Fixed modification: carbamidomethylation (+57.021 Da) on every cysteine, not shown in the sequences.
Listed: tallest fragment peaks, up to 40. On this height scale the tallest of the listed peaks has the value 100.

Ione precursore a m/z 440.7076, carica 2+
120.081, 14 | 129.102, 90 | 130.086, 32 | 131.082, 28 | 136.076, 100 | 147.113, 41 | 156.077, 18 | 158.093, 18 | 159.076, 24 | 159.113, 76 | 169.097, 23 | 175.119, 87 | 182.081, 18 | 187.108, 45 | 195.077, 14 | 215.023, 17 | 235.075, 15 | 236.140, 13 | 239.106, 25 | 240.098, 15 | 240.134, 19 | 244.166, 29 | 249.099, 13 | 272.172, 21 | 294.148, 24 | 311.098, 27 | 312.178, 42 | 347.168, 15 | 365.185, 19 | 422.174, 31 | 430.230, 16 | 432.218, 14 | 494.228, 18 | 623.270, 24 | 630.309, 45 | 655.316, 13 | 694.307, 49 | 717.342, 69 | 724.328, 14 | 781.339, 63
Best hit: VSAEEAM(+15.99)K (prob. 0.99)
Intensity explained: 53%
Backbone bonds with an ion: 7 of 7
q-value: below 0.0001
Protein match: Cyclin-dependent kinase 17 (CDK17, Q00537)
Protein's organism: Homo sapiens
Residues the ladder does not order: none
Assignments:
120.081, 14 <?> | 129.102, 90 <y1-H2O+> | 130.086, 32 <y1-NH3+> | 131.082, 28 <?> | 136.076, 100 <?> | 147.113, 41 <y1+> | 156.077, 18 <?> | 158.093, 18 <?> | 159.076, 24 <?> | 159.113, 76 <a2+> | 169.097, 23 <b2-H2O+> | 175.119, 87 <?> | 182.081, 18 <?> | 187.108, 45 <b2+> | 195.077, 14 <?> | 215.023, 17 <?> | 235.075, 15 <?> | 236.140, 13 <?> | 239.106, 25 <y4-NH3++> | 240.098, 15 <?> | 240.134, 19 <b3-H2O+> | 244.166, 29 <?> | 249.099, 13 <?> | 272.172, 21 <?> | 294.148, 24 <y2+> | 311.098, 27 <?> | 312.178, 42 <?> | 347.168, 15 <?> | 365.185, 19 <y3+> | 422.174, 31 <?> | 430.230, 16 <y4-CH4SO+> | 432.218, 14 <?> | 494.228, 18 <y4+> | 623.270, 24 <y5+> | 630.309, 45 <y6-CH4SO+> | 655.316, 13 <?> | 694.307, 49 <y6+> | 717.342, 69 <y7-CH4SO+> | 724.328, 14 <?> | 781.339, 63 <y7+>

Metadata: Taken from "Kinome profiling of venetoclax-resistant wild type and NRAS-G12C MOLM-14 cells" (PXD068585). This one is from Homo sapiens. The sample: strain: MOLM-14; material: cells; genotype: NRAS G12C; extract: multiplexed kinase inhibitor bead enrichment. Digestion of the proteins employed trypsin. Recorded with HCD fragmentation (instrument: Q Exactive HF).